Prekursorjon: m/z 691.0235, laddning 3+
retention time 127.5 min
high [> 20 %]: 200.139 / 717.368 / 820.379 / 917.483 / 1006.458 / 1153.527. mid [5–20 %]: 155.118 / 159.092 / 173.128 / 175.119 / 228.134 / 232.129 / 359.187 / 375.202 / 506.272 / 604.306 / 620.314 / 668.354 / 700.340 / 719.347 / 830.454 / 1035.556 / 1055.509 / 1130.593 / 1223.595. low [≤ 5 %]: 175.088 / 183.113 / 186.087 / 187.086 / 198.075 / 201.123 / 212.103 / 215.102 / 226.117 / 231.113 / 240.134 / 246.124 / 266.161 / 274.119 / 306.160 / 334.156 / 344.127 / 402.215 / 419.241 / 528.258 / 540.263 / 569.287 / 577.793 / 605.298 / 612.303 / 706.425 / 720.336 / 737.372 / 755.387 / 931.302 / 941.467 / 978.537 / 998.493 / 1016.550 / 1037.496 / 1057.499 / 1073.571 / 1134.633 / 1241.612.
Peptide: KHTAMVSWGGVSIPNSPFR (prob. 99%)
PTMs: none
Chemical formula: C93H143N27O25S
Precursor error: +0.8 ppm
Share of listed intensity explained: 55%
Bonds covered: 14 of 18
From protein: Filamin-A (FLNA, P21333)
Location: 742-760
Protein's organism: Homo sapiens
Order not fixed by the main ion series: K1-H2, T3-M5, P17-F18
Peak identities:
| m/z | ion |
|---|---|
| 717.368 | y6 |
| 917.483 | y8 |
| 159.092 | W immonium |
| 359.187 | y6(2+) |
| 1055.509 | b10 |
| 175.119 | y1 |
| 173.128 | SI-CO internal |
| 830.454 | y7 |
| 1130.593 | y11 |
| 620.314 | y5 |
| 668.354 | b6 |
| 1223.595 | b12-H2O |
| 506.272 | y4 |
| 700.340 | y6-NH3 |
| 755.387 | b7 |
| 528.258 | b10(2+) |
| 183.113 | SI-H2O internal |
| 941.467 | b8 |
| 612.303 | b12-H2O(2+) |
| 274.119 | SW internal |
| 1073.571 | y10 |
| 419.241 | y3 |
| 212.103 | PN internal |
| 246.124 | SW-CO internal |
| 998.493 | b9 |
| 737.372 | b7-H2O |
| 402.215 | y3-NH3 |
| 569.287 | b5 |
| 201.123 | SI internal |
| 1241.612 | b12 |
| 266.161 | b2 |
| 1037.496 | b10-H2O |
| 577.793 | b11(2+) |
| 1016.550 | y9 |

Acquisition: The sample originates from Homo sapiens. Sample details: material: saphenous vein tissue; clinical group: varicose vein; extract: 4 M guanidine hydrochloride extract. Which fragmentation method? HCD.